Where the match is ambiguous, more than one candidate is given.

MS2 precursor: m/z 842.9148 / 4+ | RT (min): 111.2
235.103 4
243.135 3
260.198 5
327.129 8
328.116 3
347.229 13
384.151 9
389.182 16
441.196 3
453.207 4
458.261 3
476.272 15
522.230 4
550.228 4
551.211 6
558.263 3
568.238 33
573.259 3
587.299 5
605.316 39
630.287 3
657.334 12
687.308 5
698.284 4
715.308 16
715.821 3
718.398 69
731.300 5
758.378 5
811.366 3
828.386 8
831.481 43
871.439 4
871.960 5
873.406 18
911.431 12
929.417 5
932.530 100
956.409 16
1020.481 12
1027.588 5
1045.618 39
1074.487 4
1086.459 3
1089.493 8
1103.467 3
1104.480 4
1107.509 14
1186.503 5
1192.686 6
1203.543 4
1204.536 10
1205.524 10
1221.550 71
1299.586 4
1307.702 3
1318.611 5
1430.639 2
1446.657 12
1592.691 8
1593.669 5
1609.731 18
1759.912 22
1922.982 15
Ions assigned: 260.198 = y2, 347.229 = y3, 476.272 = y4, 605.316 = y5, 718.398 = y6, 831.481 = y7, 932.530 = y8, 1045.618 = y9, 1192.686 = y10, 1307.702 = y11, 1759.912 = y16, 1922.982 = y17, 558.263 = b4, 657.334 = b5, 758.378 = b6, 873.406 = b7, 1020.481 = b8, 1107.509 = b9, 1221.550 = b10, 1318.611 = b11, 1446.657 = b12, 1609.731 = b13, 458.261 = y4-H2O, 587.299 = y5-H2O, 1027.588 = y9-H2O, 871.960 = y16-NH3^2, 1089.493 = b9-H2O, 1203.543 = b10-H2O, 1204.536 = b10-NH3, 1592.691 = b13-NH3, 243.135 = int LE, 327.129 = int PND, 384.151 = int GPND, 389.182 = int PQY, 453.207 = int PSGPN, 568.238 = int PSGPND, 630.287 = int PQYPSG
Best match: KWDQVTDFSNPQYPSGPNDFLTLLEESLK, 99%
Mods: none | Chemical formula: C153H226N36O50 | Calculated monoisotopic mass: 3367.6249 Da | Explained intensity: 82% | Species: Sordaria macrospora | Precursor neutral mass: 3367.630 Da

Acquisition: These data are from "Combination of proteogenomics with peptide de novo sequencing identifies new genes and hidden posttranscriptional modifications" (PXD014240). Derived from Sordaria macrospora. Conditions of this sample: strain: R19027 (wild type); genotype: wild type; genome: PRJNA391581; material: mycelium; time: 7 days; medium: BMM liquid medium; method: trypsin digestion, pH 8. The proteins underwent trypsin digestion.